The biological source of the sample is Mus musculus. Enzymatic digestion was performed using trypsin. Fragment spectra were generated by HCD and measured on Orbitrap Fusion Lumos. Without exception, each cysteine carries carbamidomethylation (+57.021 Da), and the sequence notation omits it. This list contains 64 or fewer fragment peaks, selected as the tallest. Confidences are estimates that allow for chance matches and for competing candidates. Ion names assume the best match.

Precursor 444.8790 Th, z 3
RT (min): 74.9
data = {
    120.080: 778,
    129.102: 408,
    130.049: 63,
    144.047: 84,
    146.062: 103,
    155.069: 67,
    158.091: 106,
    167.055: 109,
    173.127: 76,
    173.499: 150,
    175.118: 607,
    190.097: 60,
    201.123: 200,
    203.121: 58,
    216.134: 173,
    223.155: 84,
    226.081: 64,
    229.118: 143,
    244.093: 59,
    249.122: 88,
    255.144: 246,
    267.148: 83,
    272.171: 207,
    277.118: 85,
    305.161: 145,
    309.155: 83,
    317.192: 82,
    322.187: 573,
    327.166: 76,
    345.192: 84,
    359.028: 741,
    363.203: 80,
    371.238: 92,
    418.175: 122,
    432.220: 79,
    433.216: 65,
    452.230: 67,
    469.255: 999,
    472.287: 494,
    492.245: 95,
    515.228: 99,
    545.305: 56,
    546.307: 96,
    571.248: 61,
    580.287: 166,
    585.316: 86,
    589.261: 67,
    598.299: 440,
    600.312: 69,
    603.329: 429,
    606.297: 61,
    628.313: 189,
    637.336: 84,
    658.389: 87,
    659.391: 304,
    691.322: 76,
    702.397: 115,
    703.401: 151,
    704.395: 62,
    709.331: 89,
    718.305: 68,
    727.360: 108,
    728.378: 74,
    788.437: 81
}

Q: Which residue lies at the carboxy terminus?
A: Arginine, i.e. R.

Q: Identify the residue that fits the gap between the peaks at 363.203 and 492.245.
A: Gap of 129.042 observed, consistent with residue mass 129.043 for glutamate (E).

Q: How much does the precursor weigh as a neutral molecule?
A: The m/z less the proton mass (1.00728), all multiplied by 3, is 1331.615 Da.

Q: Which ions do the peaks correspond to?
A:
- y1+ +R, 175.118
- y2+ +F, 322.187
- y3+ +F, 469.255
- y4+ +E, 598.299
- b2+ +SK, 216.134
- b3+ +F, 363.203
- b4+ +E, 492.245
- y1-NH3+, 158.091
- y2-NH3+, 305.161
- y3-NH3+, 452.230
- y4-H2O+, 580.287
- y5-H2O+, 709.331
- b3-H2O+, 345.192
- b5-NH3+, 589.261
- b6-NH3+, 718.305
- b9-NH3++, 571.248
- EN-H2O internal, 226.081
- EN internal, 244.093
- FE-CO internal, 249.122
- FE internal, 277.118
- imm(F), 120.080

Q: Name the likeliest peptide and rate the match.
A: SKFENEEFFR - 0.99
Likely interfering peptide: KCEPIVMTVPR [z=3] - y2+ 272.171, y3+ 371.238, b3+ 418.175, y4+ 472.287, b4+ 515.228, y5+ 603.329, b5+ 628.313, y6+ 702.397